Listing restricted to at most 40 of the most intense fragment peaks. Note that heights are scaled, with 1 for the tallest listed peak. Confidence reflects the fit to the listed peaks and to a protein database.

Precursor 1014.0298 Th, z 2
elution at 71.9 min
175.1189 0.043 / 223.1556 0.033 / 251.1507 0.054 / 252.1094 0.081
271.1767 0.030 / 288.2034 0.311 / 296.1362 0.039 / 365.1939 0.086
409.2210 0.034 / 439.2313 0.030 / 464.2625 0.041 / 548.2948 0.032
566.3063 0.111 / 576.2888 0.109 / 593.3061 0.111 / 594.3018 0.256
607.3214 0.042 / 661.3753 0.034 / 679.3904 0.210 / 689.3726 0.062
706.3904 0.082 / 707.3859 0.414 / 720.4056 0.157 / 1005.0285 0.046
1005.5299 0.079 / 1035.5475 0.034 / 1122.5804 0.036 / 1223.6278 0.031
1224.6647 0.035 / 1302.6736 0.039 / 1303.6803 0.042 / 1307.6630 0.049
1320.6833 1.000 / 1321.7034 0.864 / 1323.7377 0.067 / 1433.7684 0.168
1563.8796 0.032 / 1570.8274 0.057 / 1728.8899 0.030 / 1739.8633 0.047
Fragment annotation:
* 175.1189 = y1
* 288.2034 = y2
* 607.3214 = y5
* 720.4056 = y6
* 1035.5475 = y9
* 1122.5804 = y10
* 1223.6278 = y11
* 1320.6833 = y12
* 1433.7684 = y13
* 1570.8274 = y14
* 1728.8899 = y16
* 594.3018 = b7
* 707.3859 = b8
* 1307.6630 = b14
* 1739.8633 = b18
* 271.1767 = y2-NH3
* 1302.6736 = y12-H2O
* 439.2313 = b6-H2O
* 576.2888 = b7-H2O
* 689.3726 = b8-H2O
* 566.3063 = a7
* 679.3904 = a8
* 1005.0285 = precursor-H2O^2+
* 1005.5299 = precursor-NH3^2+
* 223.1556 = internal-HL-CO
* 251.1507 = internal-HL
* 296.1362 = internal-GTH
* 409.2210 = internal-GTHL
* 1303.6803 = y12-H2O isotope
Call: AGAVGTHLPTSSLDIFGDLR (99%)
PTMs: none | Chemical formula: C89H143N25O29 | Calculated mass: 2026.0484 Da | Precursor mass error: -1.6 ppm | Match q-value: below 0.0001 | From protein: Signal peptidase complex catalytic subunit SEC11C (Sec11c, Q9D8V7) | Location: 4-23 | Measured neutral mass: 2026.045 Da | Residues the ladder does not order: A1-V4, G5-T6, S12-D14, F16-D18
Likely co-fragmented peptide: NHLVEIPPNLPSSLVELR, 2+, precursor 1014.07. Ions: b2 252.1094, b3 365.1939, b4 464.2625, b5 593.3061, b6 706.3904, y14 1563.8796

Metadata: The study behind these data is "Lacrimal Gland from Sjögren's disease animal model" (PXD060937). The specimen is from Mus musculus. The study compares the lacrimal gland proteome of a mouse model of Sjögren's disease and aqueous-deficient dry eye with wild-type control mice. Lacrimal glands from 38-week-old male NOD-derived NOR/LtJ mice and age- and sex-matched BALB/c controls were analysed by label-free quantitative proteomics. Sample details: material: lacrimal gland; strain: NOR/LtJ (NOD-derived); health: Sjögren's disease model (dry eye); time: 38 weeks of age; extract: urea lysate, S-Trap tryptic digest. The sample was digested using trypsin. The spectra come from Orbitrap Fusion ETD, and fragmentation was by HCD.